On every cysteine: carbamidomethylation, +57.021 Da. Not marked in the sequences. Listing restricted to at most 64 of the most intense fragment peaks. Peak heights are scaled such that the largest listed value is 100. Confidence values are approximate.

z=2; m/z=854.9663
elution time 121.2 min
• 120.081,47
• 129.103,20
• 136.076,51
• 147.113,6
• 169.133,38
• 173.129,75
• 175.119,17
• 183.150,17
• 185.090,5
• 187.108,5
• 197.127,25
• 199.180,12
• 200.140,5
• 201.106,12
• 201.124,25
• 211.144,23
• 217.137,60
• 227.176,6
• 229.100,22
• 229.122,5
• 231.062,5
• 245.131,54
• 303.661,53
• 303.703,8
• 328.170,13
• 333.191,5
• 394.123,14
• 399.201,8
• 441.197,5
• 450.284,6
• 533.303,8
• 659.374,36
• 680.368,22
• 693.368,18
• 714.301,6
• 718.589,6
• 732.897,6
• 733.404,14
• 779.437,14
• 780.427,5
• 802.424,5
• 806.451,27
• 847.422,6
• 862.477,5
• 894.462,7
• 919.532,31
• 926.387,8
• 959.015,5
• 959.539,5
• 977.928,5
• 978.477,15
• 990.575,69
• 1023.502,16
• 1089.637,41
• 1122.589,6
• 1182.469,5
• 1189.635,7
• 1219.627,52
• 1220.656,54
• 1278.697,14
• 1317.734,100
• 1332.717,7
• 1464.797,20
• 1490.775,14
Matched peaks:
* 120.08 = imm(F)
* 129.10 = y1-H2O
* 147.11 = y1
* 217.14 = a2
* 245.13 = b2
* 328.17 = int(PMV)
* 450.28 = y3
* 659.37 = y11++
* 693.37 = y5
* 732.90 = y12++
* 806.45 = y6
* 919.53 = y7
* 990.58 = y8
* 1089.64 = y9
* 1317.73 = y11
* 1464.80 = y12
Suggested sequence: IMFPMVALLNEFRK [0.99]
PTMs: none | Formula: C80H129N19O18S2 | Calculated monoisotopic mass: 1707.9204 Da | Precursor error: -1.4 ppm | Share of listed intensity explained: 42% | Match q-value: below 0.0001 | Protein match: Phosphoenolpyruvate-protein phosphotransferase (ptsI, P45595) | Neutral mass: 1707.918 Da

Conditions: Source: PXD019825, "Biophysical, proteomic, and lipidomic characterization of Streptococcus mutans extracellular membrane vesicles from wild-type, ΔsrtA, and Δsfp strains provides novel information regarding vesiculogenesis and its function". Species: Streptococcus mutans serotype C. Sample conditions: material: cytoplasmic membrane; medium: Terleckyj defined medium; genotype: wild type. Protease: trypsin. Run on Q Exactive HF.